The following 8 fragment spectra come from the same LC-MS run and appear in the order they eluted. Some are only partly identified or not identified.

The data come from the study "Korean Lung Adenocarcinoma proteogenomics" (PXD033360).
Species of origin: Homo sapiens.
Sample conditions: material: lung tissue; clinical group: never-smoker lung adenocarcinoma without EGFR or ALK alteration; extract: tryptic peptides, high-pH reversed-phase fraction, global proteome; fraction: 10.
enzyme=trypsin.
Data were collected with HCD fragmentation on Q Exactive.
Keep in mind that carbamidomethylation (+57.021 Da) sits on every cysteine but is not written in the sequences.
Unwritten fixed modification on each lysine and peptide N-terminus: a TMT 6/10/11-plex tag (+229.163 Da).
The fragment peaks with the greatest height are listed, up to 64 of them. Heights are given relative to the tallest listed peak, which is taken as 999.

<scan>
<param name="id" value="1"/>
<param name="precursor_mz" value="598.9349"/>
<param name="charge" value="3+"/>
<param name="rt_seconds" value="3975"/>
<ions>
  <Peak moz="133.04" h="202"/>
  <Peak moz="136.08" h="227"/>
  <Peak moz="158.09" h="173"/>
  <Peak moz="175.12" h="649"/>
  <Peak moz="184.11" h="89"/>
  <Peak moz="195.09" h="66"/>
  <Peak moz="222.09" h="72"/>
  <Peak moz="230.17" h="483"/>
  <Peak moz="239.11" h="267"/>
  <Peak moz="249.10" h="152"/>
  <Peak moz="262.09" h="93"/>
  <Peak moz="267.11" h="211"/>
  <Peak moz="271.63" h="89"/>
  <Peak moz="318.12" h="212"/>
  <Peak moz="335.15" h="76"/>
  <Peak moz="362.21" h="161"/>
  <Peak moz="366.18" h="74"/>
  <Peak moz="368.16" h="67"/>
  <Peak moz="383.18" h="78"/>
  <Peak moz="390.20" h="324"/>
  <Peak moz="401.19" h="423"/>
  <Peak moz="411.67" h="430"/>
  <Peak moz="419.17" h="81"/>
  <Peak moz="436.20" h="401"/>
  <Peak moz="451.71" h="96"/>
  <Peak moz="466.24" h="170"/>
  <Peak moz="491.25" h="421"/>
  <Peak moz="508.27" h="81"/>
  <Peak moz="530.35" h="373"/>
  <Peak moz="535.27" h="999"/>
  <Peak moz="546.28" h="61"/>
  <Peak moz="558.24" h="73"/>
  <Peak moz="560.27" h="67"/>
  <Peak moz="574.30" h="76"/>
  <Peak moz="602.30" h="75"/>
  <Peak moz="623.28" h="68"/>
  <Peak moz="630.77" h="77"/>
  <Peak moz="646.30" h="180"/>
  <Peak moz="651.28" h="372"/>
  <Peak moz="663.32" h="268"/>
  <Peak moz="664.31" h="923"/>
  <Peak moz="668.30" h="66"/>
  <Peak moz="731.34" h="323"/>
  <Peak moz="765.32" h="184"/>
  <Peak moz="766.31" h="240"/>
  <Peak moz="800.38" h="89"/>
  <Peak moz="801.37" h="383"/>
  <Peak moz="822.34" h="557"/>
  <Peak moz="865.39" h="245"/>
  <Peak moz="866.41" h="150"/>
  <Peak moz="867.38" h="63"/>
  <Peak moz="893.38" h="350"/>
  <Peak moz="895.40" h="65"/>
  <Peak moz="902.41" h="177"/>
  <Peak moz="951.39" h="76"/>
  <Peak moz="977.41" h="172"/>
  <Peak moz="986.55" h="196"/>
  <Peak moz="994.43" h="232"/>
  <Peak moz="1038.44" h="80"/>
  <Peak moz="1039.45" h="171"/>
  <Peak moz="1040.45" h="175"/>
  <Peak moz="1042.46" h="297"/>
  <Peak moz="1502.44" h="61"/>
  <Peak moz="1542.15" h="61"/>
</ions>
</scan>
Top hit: CTCNGATHQ(deam)VTCR 0.95
Modified residues: deamidation on Q9; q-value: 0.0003; From protein: IgGFc-binding protein (FCGBP, Q9Y6R7)
Ion assignments: {"535.27": "y(4)", "664.31": "y(5)", "175.12": "y(1)", "822.34": "b(5)", "230.17": "intact tag", "401.19": "y(6)++", "491.25": "b(2)", "436.20": "y(3)", "801.37": "y(6)", "651.28": "b(3)", "893.38": "b(6)", "390.20": "b(1)", "239.11": "int(TH)", "865.39": "a(6)", "994.43": "b(7)", "318.12": "y(2)-NH3", "267.11": "int(HQ(deam))", "133.04": "immonium C(cam)", "765.32": "b(4)", "646.30": "y(5)-H2O", "902.41": "y(7)", "158.09": "y(1)-NH3", "362.21": "a(1)", "451.71": "y(7)++", "262.09": "int(TC)", "419.17": "y(3)-NH3", "630.77": "b(9)++", "335.15": "y(2)", "366.18": "int(HQ(deam)V)", "623.28": "a(3)", "368.16": "int(THQ(deam))"}

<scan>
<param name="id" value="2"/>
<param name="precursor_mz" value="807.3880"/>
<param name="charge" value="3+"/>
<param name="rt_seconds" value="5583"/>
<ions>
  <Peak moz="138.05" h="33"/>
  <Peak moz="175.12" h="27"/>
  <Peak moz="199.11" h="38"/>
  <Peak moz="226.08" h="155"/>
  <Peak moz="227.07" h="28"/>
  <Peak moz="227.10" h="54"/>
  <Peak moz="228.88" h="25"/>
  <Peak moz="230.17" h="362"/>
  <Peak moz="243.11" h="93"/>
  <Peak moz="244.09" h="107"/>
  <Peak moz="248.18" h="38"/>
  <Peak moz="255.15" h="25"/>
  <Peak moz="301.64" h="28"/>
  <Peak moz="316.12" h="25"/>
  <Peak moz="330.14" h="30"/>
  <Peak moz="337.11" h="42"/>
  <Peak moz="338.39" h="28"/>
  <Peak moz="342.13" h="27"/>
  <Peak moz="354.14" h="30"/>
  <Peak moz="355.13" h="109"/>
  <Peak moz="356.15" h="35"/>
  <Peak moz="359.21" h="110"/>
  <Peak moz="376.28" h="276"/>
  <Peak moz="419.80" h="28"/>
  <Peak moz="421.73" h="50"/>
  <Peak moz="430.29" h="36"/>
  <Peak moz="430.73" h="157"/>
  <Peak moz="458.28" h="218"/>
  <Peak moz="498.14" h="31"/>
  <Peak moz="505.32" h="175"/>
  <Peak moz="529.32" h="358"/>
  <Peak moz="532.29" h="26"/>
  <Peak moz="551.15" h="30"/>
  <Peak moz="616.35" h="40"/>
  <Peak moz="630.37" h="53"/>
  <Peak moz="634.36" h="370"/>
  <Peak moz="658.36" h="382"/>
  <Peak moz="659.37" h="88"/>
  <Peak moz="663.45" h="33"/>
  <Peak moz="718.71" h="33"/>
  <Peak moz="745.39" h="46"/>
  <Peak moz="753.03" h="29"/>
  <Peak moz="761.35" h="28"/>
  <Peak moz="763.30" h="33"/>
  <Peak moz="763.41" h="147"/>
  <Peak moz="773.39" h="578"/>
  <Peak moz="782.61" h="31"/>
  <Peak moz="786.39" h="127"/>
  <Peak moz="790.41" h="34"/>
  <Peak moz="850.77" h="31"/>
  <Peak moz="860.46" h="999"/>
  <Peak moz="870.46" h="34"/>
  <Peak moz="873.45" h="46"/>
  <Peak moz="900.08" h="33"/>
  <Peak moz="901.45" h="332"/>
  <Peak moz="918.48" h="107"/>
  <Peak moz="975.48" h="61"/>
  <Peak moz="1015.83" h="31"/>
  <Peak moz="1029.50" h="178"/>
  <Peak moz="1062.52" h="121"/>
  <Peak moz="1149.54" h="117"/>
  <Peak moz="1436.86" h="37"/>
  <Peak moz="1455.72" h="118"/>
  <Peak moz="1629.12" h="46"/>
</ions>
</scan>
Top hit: EVAEN(deam)QQNQSSDPEEEK 0.98
Modified residues: deamidation on N5; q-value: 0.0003; From protein: Band 4.1-like protein 2 (EPB41L2, O43491)
Ion assignments: {"860.46": "y(5)", "773.39": "b(5)", "658.36": "b(4)", "634.36": "y(3)", "230.17": "intact tag", "529.32": "b(3)", "901.45": "b(6)", "376.28": "y(1)", "458.28": "b(2)", "1029.50": "b(7)", "505.32": "y(2)", "430.73": "y(5)++", "763.41": "y(4)", "1062.52": "y(7)", "1149.54": "y(8)", "359.21": "b(1)", "244.09": "int(N(deam)Q)", "243.11": "int(QN)", "975.48": "y(6)", "227.10": "int(PE)", "630.37": "a(4)", "421.73": "y(5)-H2O++", "745.39": "y(4)-H2O", "873.45": "a(6)", "616.35": "y(3)-H2O", "199.11": "int(PE-CO)", "430.29": "a(2)", "356.15": "int(PEE)", "330.14": "int(NQS)", "342.13": "int(DPE)"}

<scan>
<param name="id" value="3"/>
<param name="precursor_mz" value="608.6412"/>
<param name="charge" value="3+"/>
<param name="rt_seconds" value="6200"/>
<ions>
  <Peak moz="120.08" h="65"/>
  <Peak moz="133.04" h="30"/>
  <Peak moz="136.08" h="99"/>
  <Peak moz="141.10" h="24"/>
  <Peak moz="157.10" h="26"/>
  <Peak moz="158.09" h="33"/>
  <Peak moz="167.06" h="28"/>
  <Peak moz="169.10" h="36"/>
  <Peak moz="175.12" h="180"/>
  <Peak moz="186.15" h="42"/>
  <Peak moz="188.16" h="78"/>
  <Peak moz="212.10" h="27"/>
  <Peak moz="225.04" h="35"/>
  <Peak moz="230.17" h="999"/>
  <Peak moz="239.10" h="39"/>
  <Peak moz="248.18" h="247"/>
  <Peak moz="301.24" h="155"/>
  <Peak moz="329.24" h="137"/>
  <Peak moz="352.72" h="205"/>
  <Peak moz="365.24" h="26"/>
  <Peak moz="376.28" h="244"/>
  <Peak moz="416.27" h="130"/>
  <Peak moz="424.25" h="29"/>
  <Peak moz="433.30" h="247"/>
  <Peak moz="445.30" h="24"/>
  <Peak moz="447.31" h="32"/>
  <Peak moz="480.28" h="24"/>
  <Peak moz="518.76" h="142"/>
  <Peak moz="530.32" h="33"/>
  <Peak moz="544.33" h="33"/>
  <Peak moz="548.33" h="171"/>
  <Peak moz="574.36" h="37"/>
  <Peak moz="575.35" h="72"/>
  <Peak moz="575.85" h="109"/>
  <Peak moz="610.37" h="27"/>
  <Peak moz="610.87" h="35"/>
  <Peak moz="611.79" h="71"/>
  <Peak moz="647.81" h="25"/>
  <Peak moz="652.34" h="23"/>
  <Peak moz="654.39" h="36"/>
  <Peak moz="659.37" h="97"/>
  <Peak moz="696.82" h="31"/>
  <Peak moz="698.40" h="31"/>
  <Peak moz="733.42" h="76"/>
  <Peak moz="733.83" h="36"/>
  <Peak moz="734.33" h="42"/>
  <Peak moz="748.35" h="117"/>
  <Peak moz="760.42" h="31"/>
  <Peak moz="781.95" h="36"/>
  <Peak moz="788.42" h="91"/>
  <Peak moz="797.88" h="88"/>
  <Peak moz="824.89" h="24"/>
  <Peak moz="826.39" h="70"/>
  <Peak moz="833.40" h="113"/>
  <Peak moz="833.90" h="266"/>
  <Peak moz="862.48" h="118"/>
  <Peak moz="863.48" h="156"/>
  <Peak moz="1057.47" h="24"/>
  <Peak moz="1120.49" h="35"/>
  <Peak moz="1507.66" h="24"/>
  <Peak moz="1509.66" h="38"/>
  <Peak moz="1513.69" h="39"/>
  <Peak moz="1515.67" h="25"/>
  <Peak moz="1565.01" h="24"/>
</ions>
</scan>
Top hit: VSWGEGCDRDGK 0.99
Modified residues: only the fixed ones; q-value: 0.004
Ion assignments: {"230.17": "intact tag", "433.30": "y(2)", "376.28": "y(1)", "352.72": "y(4)++", "548.33": "y(3)", "301.24": "a(1)", "518.76": "y(7)++", "329.24": "b(1)", "416.27": "b(2)", "748.35": "y(11)++", "659.37": "b(4)", "788.42": "b(5)", "611.79": "y(9)++", "574.36": "a(3)", "1120.49": "b(8)", "530.32": "y(3)-H2O", "760.42": "a(5)", "133.04": "immonium C(cam)"}

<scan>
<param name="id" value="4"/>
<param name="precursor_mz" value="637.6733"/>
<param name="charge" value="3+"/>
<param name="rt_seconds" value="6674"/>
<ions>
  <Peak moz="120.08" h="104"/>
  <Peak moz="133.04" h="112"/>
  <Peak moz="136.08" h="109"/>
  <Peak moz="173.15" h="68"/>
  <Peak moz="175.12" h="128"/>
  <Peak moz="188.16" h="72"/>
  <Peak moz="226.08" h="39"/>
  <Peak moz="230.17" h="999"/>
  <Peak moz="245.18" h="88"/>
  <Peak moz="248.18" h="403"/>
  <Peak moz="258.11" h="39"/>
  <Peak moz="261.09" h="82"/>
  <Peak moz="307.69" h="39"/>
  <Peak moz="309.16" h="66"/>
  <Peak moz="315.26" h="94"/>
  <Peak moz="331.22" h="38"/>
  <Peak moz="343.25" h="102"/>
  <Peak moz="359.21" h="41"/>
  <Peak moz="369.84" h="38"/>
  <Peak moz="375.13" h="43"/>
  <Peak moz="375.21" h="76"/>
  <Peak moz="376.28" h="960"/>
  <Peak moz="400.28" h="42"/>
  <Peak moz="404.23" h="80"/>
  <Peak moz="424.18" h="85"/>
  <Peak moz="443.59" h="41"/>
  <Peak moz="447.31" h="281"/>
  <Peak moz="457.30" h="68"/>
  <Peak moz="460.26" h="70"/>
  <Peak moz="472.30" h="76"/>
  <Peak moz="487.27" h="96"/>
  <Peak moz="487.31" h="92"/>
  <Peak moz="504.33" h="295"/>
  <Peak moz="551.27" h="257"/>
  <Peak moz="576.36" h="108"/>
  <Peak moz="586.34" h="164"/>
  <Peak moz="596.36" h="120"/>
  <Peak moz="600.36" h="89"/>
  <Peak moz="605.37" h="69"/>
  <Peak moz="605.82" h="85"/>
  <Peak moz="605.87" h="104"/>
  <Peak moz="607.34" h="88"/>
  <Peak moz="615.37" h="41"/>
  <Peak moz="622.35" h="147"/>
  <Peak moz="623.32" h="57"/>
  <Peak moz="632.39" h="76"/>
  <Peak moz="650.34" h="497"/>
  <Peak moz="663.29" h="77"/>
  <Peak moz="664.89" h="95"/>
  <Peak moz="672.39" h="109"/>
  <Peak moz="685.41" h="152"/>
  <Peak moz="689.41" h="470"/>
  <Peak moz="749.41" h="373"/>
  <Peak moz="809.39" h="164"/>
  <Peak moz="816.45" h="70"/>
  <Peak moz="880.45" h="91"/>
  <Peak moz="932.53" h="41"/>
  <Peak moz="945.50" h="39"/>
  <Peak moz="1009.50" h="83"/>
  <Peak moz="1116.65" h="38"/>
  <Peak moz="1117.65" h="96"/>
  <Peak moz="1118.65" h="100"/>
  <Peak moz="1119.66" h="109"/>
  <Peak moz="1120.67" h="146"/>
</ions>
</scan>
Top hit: SSM(ox)VVMENVGQQK 0.99
Modified residues: oxidation on M3; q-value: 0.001; From protein: ATP-dependent DNA helicase Q1 (RECQL, P46063)
Ion assignments: {"230.17": "intact tag", "376.28": "y(1)", "650.34": "b(4)", "689.41": "y(4)", "749.41": "b(5)", "504.33": "y(2)", "551.27": "b(3)", "586.34": "b(4)-CH4SO", "685.41": "b(5)-CH4SO", "622.35": "a(4)", "672.39": "y(4)-NH3", "487.27": "b(3)-CH4SO", "487.31": "y(2)-NH3", "880.45": "b(6)", "1009.50": "b(7)", "404.23": "b(2)", "632.39": "y(3)", "816.45": "b(6)-CH4SO", "375.13": "int(MEN)", "615.37": "y(3)-NH3"}

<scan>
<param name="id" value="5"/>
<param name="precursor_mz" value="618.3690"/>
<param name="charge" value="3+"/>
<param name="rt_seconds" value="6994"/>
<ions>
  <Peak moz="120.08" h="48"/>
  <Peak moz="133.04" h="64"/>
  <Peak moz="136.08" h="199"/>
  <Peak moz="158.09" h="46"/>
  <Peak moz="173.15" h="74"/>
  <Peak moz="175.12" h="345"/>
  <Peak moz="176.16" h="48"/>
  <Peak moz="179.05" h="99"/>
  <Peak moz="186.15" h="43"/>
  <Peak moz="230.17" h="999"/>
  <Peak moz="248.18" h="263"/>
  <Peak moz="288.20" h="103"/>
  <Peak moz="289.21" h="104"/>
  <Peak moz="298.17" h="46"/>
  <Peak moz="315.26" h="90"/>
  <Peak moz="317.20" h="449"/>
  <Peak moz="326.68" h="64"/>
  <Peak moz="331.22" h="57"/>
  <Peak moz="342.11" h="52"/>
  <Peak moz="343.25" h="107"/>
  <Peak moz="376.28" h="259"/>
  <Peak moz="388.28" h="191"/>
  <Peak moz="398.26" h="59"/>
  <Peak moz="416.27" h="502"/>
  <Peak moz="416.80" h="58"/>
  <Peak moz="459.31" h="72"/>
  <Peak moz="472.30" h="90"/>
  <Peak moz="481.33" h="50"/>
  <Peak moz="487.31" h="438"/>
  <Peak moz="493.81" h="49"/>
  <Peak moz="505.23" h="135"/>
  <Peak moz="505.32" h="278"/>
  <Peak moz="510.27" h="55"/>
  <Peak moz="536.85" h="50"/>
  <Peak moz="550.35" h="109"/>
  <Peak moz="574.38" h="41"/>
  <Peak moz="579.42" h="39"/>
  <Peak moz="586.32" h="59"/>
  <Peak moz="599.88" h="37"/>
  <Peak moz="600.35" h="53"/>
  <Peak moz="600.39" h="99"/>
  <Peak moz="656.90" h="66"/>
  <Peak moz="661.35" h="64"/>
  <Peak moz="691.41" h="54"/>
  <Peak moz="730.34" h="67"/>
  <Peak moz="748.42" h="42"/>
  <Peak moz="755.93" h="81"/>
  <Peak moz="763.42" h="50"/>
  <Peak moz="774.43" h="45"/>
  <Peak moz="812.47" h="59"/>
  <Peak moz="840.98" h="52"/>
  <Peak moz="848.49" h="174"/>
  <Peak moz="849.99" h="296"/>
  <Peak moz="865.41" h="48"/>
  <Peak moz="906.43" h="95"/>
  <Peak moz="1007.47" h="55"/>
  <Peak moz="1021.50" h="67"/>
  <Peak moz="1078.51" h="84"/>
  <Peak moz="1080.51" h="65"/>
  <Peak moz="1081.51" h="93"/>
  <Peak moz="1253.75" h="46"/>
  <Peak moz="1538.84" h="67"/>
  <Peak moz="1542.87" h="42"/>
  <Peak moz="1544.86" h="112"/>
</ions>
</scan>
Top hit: LEQYEEVKK 0.90
Modified residues: only the fixed ones; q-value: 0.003; From protein: Switch-associated protein 70 (SWAP70, Q9UH65)
Ion assignments: {"230.17": "intact tag", "376.28": "y(1)", "136.08": "immonium Y", "343.25": "b(1)", "315.26": "a(1)", "472.30": "b(2)", "755.93": "y(8)++", "1021.50": "b(6)", "416.80": "y(3)++", "691.41": "y(7)++", "600.35": "b(3)", "763.42": "b(4)", "481.33": "y(4)++", "1253.75": "y(6)"}

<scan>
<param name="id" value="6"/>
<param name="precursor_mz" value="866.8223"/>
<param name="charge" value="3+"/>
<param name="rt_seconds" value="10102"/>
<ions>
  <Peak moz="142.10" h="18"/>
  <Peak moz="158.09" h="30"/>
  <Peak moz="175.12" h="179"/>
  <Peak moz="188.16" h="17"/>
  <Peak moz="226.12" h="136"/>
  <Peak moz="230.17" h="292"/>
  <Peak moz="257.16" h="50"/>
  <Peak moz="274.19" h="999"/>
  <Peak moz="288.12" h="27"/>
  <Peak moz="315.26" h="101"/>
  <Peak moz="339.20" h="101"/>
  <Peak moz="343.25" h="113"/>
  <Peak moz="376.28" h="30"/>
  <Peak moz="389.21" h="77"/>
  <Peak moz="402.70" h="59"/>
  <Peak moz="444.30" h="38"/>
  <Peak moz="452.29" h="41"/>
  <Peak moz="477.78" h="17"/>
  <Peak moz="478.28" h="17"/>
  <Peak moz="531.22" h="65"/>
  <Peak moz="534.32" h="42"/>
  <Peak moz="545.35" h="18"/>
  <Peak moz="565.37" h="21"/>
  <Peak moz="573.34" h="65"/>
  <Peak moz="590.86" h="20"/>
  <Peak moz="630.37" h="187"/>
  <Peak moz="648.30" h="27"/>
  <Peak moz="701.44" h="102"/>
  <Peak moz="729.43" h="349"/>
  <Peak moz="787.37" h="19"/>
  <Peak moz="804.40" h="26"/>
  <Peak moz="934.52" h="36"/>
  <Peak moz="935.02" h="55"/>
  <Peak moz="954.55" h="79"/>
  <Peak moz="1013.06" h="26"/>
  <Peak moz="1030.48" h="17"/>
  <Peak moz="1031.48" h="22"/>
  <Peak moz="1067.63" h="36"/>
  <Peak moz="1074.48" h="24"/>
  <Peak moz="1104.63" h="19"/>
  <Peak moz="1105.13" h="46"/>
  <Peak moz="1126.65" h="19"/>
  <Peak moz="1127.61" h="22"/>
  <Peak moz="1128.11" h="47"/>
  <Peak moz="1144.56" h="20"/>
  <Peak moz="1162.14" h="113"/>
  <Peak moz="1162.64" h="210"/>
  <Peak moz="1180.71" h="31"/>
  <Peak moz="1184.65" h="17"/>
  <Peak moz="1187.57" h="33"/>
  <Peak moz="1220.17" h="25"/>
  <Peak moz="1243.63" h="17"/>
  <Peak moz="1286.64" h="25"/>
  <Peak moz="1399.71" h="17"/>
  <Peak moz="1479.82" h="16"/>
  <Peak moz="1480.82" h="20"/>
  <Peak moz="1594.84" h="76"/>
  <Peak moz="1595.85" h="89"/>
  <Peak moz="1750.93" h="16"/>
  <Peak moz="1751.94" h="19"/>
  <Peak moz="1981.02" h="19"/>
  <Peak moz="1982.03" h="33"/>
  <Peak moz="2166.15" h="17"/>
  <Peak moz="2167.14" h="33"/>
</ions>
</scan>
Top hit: ITEGVPQLLIVLTADRSGDDVR isolated at M+2 0.99
Modified residues: only the fixed ones; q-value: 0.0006; From protein: Collagen alpha-3(VI) chain (COL6A3, P12111)
Ion assignments: {"274.19": "y(2)", "729.43": "b(5)", "230.17": "intact tag", "1162.64": "b(20)++ M+1", "630.37": "b(4)", "175.12": "y(1)", "226.12": "int(PQ)", "343.25": "b(1)", "1162.14": "b(20)++", "701.44": "a(5)", "315.26": "a(1)", "339.20": "int(PQL)", "954.55": "b(7)", "389.21": "y(3)", "573.34": "b(3)", "402.70": "y(7)++", "935.02": "y(17)++ M+1", "257.16": "y(2)-NH3", "1128.11": "y(21)++ M+1", "1105.13": "b(19)++ M+1", "452.29": "int(PQLL)", "444.30": "b(2)", "934.52": "y(17)++", "1067.63": "b(8)", "1187.57": "y(11)-NH3", "1180.71": "b(9)", "158.09": "y(1)-NH3", "648.30": "y(6)", "288.12": "int(TEG)", "804.40": "y(7)", "1286.64": "y(12)-NH3", "1074.48": "y(10)-NH3", "1127.61": "y(21)++", "565.37": "int(PQLLI)", "787.37": "y(7)-NH3", "1104.63": "b(19)++", "545.35": "a(3)", "1399.71": "y(13)-NH3"}

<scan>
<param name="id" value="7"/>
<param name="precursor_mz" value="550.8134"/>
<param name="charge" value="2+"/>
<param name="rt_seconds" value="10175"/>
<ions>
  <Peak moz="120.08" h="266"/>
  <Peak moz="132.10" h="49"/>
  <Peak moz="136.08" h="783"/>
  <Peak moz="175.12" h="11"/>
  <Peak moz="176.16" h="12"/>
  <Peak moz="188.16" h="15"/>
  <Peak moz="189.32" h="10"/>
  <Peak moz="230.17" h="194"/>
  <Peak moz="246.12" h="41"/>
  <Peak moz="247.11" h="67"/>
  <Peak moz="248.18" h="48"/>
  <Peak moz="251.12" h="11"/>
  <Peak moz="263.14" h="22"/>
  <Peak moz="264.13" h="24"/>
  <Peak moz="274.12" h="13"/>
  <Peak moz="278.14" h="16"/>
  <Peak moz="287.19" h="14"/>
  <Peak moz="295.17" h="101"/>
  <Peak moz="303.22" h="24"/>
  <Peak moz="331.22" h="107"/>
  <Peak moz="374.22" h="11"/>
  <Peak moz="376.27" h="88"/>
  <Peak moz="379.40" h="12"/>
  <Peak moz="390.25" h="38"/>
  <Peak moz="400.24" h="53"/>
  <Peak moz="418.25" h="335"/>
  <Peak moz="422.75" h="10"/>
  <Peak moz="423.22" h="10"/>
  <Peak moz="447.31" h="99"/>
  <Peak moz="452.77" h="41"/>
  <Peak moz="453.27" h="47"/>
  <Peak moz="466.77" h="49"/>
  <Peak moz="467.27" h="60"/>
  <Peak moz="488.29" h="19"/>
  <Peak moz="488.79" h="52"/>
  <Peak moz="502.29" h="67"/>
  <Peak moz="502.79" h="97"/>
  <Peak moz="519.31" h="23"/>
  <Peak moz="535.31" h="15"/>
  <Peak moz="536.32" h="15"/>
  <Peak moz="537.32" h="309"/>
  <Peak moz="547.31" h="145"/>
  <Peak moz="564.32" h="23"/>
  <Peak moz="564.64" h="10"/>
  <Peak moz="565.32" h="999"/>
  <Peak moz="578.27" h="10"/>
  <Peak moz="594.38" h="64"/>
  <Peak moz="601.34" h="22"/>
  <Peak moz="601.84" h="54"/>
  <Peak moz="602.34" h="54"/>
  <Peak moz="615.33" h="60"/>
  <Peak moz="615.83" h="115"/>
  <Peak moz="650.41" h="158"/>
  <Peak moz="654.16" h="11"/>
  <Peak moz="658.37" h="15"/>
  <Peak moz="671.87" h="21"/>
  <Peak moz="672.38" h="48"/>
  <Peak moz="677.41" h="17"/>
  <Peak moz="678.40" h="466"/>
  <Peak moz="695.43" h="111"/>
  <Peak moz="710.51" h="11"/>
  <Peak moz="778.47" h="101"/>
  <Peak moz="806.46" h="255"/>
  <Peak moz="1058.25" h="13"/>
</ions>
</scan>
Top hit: TSFIQYL 0.80 or TSFLQYI 0.20
Ion assignments under the best match: {"565.32": "b(3)", "136.08": "immonium Y", "678.40": "b(4)", "418.25": "b(2)", "537.32": "a(3)", "120.08": "immonium F", "806.46": "b(5)", "230.17": "intact tag", "650.41": "a(4)", "547.31": "b(3)-H2O", "331.22": "b(1)", "295.17": "y(2)", "778.47": "a(5)", "400.24": "b(2)-H2O", "132.10": "y(1)", "390.25": "a(2)", "303.22": "a(1)", "423.22": "y(3)"}

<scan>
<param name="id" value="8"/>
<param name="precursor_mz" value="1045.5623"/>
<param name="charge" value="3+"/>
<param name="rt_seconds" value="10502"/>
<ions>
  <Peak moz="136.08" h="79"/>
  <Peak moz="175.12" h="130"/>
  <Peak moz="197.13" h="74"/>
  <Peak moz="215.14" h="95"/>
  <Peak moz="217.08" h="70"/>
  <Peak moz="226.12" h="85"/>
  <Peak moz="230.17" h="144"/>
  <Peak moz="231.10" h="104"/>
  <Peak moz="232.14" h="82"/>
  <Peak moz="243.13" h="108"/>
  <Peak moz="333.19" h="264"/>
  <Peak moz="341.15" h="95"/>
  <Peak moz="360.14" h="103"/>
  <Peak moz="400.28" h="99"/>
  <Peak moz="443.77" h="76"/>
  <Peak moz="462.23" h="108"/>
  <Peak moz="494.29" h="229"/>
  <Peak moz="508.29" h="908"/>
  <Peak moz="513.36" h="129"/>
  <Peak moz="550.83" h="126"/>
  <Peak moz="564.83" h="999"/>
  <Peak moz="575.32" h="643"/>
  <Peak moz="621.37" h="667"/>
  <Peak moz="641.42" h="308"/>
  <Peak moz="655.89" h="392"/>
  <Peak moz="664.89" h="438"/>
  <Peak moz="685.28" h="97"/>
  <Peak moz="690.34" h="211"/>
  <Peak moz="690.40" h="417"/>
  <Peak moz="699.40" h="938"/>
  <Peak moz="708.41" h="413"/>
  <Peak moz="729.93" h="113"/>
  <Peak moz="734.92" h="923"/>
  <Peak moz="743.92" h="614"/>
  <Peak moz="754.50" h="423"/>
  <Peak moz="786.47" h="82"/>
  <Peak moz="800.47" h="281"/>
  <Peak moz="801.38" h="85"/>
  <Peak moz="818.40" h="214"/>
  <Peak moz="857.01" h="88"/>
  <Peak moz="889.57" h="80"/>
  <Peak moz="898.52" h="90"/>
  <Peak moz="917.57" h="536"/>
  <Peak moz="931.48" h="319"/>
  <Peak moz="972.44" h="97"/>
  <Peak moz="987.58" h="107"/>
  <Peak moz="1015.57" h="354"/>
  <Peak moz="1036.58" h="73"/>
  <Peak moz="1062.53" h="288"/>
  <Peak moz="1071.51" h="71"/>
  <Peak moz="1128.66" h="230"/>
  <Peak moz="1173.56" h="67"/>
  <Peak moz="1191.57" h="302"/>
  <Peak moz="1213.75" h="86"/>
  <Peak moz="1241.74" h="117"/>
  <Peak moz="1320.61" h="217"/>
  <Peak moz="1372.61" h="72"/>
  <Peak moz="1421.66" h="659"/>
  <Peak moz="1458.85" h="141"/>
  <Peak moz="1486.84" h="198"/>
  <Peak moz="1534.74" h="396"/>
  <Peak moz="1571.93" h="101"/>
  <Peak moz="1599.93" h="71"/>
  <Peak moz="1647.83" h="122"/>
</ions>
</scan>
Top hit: RQITASELLSSAIITEEMLQDLETGR isolated at M+1 0.99
Modified residues: only the fixed ones; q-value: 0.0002; From protein: Epiplakin (EPPK1, P58107)
Ion assignments: {"564.83": "b(8)++", "699.40": "b(11)-H2O++", "734.92": "b(12)-H2O++", "508.29": "b(7)++", "621.37": "b(9)++", "1421.66": "y(12)", "575.32": "y(5)", "743.92": "b(12)++", "664.89": "b(10)++", "708.41": "b(11)++", "1534.74": "y(13)", "655.89": "b(10)-H2O++", "1015.57": "b(7)", "931.48": "y(8)", "1191.57": "y(10)", "1062.53": "y(9)", "800.47": "b(13)++", "333.19": "y(3)", "1128.66": "b(8)", "1320.61": "y(11)", "818.40": "y(7)", "690.34": "y(6)", "1486.84": "b(12)", "230.17": "intact tag", "1458.85": "a(12)", "175.12": "y(1)", "1647.83": "y(14)", "1241.74": "b(9)", "462.23": "y(4)", "243.13": "int(EL)", "987.58": "a(7)", "231.10": "int(TE)", "360.14": "int(TEE)", "1571.93": "a(13)", "215.14": "int(IT)", "898.52": "b(15)-H2O++", "857.01": "b(14)++", "1213.75": "a(9)", "801.38": "y(7)-NH3", "232.14": "y(2)", "443.77": "b(6)++", "197.13": "int(IT-H2O)", "1036.58": "b(17)++", "1599.93": "b(13)", "217.08": "int(SE)", "1173.56": "y(10)-H2O"}